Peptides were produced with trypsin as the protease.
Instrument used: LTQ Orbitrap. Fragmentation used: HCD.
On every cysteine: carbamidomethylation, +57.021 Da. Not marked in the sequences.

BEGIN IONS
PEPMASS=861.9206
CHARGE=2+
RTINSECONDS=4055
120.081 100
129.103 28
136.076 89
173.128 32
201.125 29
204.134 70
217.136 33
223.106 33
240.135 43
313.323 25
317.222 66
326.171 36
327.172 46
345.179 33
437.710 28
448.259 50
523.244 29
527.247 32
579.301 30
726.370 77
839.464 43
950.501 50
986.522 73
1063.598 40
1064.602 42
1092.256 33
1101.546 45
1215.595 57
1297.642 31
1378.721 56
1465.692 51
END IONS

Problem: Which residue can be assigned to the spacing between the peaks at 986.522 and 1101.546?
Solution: Peak-to-peak difference 115.024; matches aspartate (D), residue mass 115.027.

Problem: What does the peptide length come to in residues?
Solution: The peptide has 15 residues.

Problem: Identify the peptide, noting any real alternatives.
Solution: GSISYNDFLFMMLGK - 99%

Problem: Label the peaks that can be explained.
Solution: 120.081 [Imm-F], 136.076 [Imm-Y], 726.370 [y6], 986.522 [y8], 204.134 [y2], 317.222 [y3], 1215.595 [y10], 1465.692 [y12], 448.259 [y4], 327.172 [b4-H2O], 1101.546 [y9], 240.135 [b3-H2O], 839.464 [y7], 345.179 [b4], 173.128 [internal SI-CO], 579.301 [y5], 523.244 [internal LFMM], 201.125 [internal SI], 129.103 [y1-H2O]

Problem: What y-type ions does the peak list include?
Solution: y2, y3, y4, y5, y6, y7, y8, y9, y10 and y12.

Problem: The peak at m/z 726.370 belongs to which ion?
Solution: The peak at m/z 726.370 belongs to y6, i.e. the last 6 residues (FMMLGK), charge 1+.